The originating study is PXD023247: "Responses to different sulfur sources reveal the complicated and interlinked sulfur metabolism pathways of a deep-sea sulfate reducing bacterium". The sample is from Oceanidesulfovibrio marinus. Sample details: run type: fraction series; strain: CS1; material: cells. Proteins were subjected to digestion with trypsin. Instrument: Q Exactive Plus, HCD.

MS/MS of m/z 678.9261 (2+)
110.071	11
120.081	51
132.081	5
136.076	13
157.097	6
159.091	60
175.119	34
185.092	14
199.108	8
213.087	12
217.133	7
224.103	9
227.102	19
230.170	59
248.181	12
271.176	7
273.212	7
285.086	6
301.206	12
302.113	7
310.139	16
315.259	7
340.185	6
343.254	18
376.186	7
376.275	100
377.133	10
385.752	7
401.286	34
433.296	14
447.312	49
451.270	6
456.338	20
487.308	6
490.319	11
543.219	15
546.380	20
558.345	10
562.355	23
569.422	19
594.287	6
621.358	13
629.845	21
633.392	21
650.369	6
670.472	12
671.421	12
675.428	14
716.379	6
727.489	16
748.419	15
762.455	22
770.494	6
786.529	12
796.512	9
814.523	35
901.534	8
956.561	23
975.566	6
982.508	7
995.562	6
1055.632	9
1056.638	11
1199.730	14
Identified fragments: 175.119 y1+; 401.286 y3+; 1056.638 y10+; 301.206 b1+; 487.308 b3+; 558.345 b4+; 671.421 b5+; 770.494 b6+; 956.561 b8+; 271.176 y2-NH3+; 273.212 a1+; 230.170 whole tag
Ranking: {"(+229.16)-ASVALVADILR": "99%"}
PTMs: a TMT 6/10/11-plex tag on the N-terminus
Bond coverage: 7 of 10
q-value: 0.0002
Protein match: ATP synthase subunit alpha (atpA, A0A6P1ZNI9)
Protein positions: 203-213
Measured neutral mass: 1355.838 Da